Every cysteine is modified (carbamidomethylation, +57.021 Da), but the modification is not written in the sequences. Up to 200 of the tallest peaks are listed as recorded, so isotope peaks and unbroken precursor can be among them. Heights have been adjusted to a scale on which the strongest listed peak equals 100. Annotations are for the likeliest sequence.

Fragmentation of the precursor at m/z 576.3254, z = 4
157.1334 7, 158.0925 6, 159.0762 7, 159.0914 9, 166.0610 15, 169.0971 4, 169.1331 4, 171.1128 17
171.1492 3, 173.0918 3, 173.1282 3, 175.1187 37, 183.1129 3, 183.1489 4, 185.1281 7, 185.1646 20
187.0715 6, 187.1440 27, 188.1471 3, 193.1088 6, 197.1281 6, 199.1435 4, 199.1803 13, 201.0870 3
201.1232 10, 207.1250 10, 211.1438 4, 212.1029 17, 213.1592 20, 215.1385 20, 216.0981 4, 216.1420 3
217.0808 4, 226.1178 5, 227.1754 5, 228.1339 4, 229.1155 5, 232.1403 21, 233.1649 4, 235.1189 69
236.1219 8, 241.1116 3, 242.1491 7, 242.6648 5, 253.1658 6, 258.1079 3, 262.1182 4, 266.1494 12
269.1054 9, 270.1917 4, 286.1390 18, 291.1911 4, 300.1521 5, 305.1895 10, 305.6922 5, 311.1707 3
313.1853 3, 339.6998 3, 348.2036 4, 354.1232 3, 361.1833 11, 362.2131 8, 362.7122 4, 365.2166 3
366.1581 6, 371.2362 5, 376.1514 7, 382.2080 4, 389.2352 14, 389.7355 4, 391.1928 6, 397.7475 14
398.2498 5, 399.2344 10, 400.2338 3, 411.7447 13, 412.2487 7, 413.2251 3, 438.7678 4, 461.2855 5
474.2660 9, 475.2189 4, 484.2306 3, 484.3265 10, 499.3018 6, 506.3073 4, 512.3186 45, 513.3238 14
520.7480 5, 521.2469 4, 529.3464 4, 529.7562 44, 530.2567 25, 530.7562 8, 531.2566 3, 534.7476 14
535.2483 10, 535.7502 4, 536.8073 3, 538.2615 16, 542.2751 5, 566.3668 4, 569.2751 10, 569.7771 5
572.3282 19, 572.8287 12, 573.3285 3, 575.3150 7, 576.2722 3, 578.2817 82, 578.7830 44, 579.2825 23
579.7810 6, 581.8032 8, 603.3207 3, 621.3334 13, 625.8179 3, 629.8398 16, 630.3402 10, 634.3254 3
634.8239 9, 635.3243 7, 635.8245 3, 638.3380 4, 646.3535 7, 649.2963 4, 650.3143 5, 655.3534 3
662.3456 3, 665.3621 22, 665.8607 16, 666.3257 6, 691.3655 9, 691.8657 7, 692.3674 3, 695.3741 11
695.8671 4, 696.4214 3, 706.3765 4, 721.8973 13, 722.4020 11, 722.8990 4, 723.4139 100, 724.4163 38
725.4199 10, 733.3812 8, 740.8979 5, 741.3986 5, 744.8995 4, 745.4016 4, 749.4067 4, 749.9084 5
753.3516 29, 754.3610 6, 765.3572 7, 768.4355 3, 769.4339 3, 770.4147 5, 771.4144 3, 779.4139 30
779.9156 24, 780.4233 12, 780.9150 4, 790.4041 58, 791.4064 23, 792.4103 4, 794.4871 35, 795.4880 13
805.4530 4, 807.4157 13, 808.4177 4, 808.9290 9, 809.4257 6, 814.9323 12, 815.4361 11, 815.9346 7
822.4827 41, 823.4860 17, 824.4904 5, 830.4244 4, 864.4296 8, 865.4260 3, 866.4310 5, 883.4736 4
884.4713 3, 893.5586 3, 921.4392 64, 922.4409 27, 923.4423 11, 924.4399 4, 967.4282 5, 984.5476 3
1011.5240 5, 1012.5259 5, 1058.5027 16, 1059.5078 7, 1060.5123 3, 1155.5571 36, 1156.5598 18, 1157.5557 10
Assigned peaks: 723.4139 = b6+ | 578.2817 = y11++ | 235.1189 = int PH | 921.4392 = y9+ | 790.4041 = y8+ | 512.3186 = b4+ | 578.7830 = y11++ 13C | 529.7562 = y10++ | 822.4827 = b7+ | 724.4163 = b6+ 13C | 175.1187 = y1+ | 1155.5571 = y11+ | 794.4871 = a7+ | 922.4409 = y9+ 13C | 187.1440 = int TL-CO | 530.2567 = y10++ 13C | 579.2825 = y11++ 13C2 | 791.4064 = y8+ 13C | 232.1403 = y2+ | 185.1646 = int VL-CO | 215.1385 = int TL | 213.1592 = int VL | 1156.5598 = y11+ 13C | 212.1029 = int PN | 823.4860 = b7+ 13C | 1058.5027 = y10+ | 513.3238 = b4+ 13C | 795.4880 = a7+ 13C | 411.7447 = b7++ | 199.1803 = int LL-CO | 923.4423 = y9+ 13C2 | 361.1833 = y3+ | 207.1250 = int PH-CO | 305.1895 = b5++ | 399.2344 = b3+ | 1157.5557 = y11+ 13C2 | 569.2751 = y11-H2O++ | 484.3265 = a4+ | 725.4199 = b6+ 13C2 | 474.2660 = y4+ | 269.1054 = int HM | 691.3655 = y13++ | 634.8239 = y12++ | 733.3812 = y7+ | 236.1219 = int PH 13C | 362.2131 = b6++ | 530.7562 = y10++ 13C2 | 159.0762 = int SA | 635.3243 = y12++ 13C | 1059.5078 = y10+ 13C | 646.3535 = y6+ | 412.2487 = b7++ 13C | 691.8657 = y13++ 13C | 366.1581 = int PHM | 187.0715 = int EG | 197.1281 = int TL-H2O | 158.0925 = y1-NH3+ | 253.1658 = b2-NH3+ | 579.7810 = y11++ 13C3 | 741.3986 = y14++ 13C | 569.7771 = y11-H2O++ 13C | 740.8979 = y14++ | 824.4904 = b7+ 13C2 | 305.6922 = b5++ 13C | 461.2855 = int LLPH | 520.7480 = y10-H2O++ | 371.2362 = a3+ | 227.1754 = int LL | 792.4103 = y8+ 13C2 | 216.0981 = int GSA | 199.1435 = int VV | 382.2080 = b3-NH3+ | 805.4530 = b7-NH3+ | 270.1917 = b2+ | 348.2036 = int LPH | 211.1438 = int LP | 924.4399 = y9+ 13C3 | 521.2469 = y10-H2O++ 13C | 362.7122 = b6++ 13C | 183.1489 = int LP-CO | 531.2566 = y10++ 13C3 | 311.1707 = int PNV | 188.1471 = int TL-CO 13C | 1060.5123 = y10+ 13C2 | 313.1853 = int NVV | 241.1116 = int HM-CO | 400.2338 = b3+ 13C | 692.3674 = y13++ 13C2 | 171.1492 = int VV-CO | 625.8179 = y12-H2O++ | 635.8245 = y12++ 13C2 | 173.0918 = int AT | 216.1420 = int TL 13C
Call: LRELPNVVLLPHMGSATLEGR, 99%
Mods: none | Calculated mass: 2301.2627 Da | Precursor error: +4.2 ppm | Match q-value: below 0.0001 | Source protein: D-isomer specific 2-hydroxyacid dehydrogenase family protein (SPO0632, Q5LVR8) | Organism: Ruegeria pomeroyi | Measured neutral mass: 2301.272 Da

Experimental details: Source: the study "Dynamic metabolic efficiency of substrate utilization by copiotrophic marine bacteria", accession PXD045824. Organisms in this study: Alteromonas macleodii and Ruegeria pomeroyi DSS-3. Conditions of this sample: strain: DSS-3; material: cells; medium: glucose + acetate. Peptides were generated by digestion with trypsin. Tandem mass spectra were obtained on Orbitrap Fusion.